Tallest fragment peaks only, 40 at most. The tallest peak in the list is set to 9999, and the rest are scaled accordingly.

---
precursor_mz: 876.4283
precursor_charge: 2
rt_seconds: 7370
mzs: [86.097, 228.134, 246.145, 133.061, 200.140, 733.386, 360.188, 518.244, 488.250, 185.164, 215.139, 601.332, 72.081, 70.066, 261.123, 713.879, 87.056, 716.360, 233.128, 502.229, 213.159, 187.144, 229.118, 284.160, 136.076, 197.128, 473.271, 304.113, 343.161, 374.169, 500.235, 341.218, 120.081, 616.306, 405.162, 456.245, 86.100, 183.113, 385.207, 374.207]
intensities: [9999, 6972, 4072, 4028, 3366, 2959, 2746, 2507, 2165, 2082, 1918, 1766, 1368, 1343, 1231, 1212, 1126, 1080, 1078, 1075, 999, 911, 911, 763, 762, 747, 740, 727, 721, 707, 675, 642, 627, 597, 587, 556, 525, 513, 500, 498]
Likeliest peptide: LTSTDPFEQPYINLN (prob. 99%)
PTMs: none; Chemical formula: C79H118N18O27; Precursor error: +0.4 ppm; Explained intensity: 84%; From protein: Glucose-methanol-choline oxidoreductase (CNAG_05258, J9VS38); Location: 442-456; Observed mass: 1750.842 Da; Peptide ends: one end was not made by the enzyme; Order not fixed by the main ion series: L1-T2, S3-D5, P6-Q9, P10-Y11
Matched peaks:
mz,ion
70.066,Imm-P
86.097,Imm-L/I
87.056,Imm-N
120.081,Imm-F
133.061,y1
136.076,Imm-Y
187.144,a2
197.128,b2-H2O
215.139,b2
228.134,y2-H2O
229.118,y2-NH3
233.128,internal PY-CO
246.145,y2
261.123,internal PY
284.160,b3-H2O
304.113,internal STD
341.218,internal INL
343.161,y3-NH3
360.188,y3
374.169,internal PFE
374.207,internal PYI
385.207,b4-H2O
405.162,internal TSTD
456.245,y4-NH3
473.271,y4
488.250,internal PYIN
500.235,b5-H2O
502.229,internal PFEQ
518.244,b5
601.332,internal PYINL
716.360,y6-NH3
733.386,y6

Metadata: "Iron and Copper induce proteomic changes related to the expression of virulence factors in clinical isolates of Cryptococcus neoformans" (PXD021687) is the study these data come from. Source species: Cryptococcus neoformans VNI. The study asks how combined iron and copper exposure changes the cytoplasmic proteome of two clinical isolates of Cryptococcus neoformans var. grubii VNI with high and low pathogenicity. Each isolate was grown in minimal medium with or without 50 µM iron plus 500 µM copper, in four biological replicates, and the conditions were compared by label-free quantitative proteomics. Cells were broken by bead beating in lysis buffer and the cytoplasmic extract was cleaned on a concentrator gel. Proteins were reduced, alkylated and digested in-gel with trypsin. Label-free nanoLC-MS/MS was run on an EASY-nLC1000 with a Q Exactive HF. Protease for the digest: trypsin. The instrument was Q Exactive HF.